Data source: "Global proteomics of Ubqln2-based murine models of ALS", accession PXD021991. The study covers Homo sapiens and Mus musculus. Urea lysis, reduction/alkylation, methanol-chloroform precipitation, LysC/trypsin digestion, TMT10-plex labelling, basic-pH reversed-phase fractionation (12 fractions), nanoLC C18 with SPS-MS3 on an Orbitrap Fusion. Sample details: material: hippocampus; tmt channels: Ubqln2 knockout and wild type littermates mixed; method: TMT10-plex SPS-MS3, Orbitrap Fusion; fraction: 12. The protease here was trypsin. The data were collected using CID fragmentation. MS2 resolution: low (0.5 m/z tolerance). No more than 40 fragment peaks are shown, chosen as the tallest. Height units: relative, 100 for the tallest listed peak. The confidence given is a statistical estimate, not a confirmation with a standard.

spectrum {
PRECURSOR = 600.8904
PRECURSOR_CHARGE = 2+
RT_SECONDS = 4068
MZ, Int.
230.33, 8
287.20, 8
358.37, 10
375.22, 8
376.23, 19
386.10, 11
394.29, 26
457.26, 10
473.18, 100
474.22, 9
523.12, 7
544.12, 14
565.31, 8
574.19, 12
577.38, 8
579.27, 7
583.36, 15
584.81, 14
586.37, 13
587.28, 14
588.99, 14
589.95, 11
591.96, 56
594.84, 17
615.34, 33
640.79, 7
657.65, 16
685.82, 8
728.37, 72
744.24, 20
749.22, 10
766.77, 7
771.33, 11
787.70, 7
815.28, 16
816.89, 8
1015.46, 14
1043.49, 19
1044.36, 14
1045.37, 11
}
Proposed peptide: [TMT6plex]-GVASAIPK[TMT6plex], near certain, 99%
Modified residues: a TMT 6/10/11-plex tag on the N-terminus and a TMT 6/10/11-plex tag on K8 | Chemical formula: C49[13C]8H99N11[15N]2O14 | Calculated monoisotopic mass: 1199.7644 Da | Precursor mass error: +1.6 ppm | Cleavages seen: 7 of 7 | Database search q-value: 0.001 | Residues the ladder does not order: none
Fragment annotation: 287.20: b(1), 376.23: y(1), 386.10: b(2), 457.26: b(3), 473.18: y(2), 474.22: y(2) isotope, 544.12: b(4), 586.37: y(3), 587.28: a(5), 591.96: precursor-H2O++, 615.34: b(5), 728.37: b(6), 744.24: y(5), 815.28: y(6)